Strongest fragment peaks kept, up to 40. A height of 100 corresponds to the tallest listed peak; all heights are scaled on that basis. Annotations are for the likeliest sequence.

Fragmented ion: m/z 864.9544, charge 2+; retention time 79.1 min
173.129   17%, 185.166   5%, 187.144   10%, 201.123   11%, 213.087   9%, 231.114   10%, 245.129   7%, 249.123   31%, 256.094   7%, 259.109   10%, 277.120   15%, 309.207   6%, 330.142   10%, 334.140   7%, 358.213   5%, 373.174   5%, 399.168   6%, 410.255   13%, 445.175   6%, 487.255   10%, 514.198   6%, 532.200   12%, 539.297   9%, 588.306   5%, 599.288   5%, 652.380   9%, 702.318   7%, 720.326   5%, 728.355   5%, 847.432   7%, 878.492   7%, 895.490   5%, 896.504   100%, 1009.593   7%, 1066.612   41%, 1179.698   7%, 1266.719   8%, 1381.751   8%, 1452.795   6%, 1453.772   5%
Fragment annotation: y3 +SAK(+4.03) (309.207), y4 +T (410.255), y5 +E (539.297), y6 +L (652.380), y8 +PF (896.504), y9 +I (1009.593), y10 +G (1066.612), y11 +L (1179.698), y12 +S (1266.719), y13 +D (1381.751), y14 +A (1452.795), b2 +EF (277.120), b7 (720.326), y8-H2O (878.492), b2-H2O (259.109), b3-H2O (330.142), b4-H2O (445.175), b5-H2O (532.200), b7-H2O (702.318), a2 (249.123), internal SL-CO (173.129), internal SL (201.123), internal PF (245.129), internal FAD (334.140), internal IPF (358.213), internal DSLG (373.174), internal PFLE (487.255), internal PFLET (588.306)
Best match: EFADSLGIPFLETSAK(+4.03) (very strong)
Chemical formula: C79H117[2H]4N17O26; Explained intensity: 83%; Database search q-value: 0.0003; Order taken from the database: E1-F2, P9-F10, S14-K16

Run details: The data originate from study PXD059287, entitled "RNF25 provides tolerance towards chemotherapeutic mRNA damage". Source organism: Homo sapiens. Recorded for this sample: strain: HAP1; material: cells; dose: 5 µM; time: 4 hours; extract: diGly (ubiquitin remnant) peptide enrichment. Peptides were generated by digestion with trypsin. Tandem mass spectra were obtained on Q Exactive Plus by means of HCD fragmentation.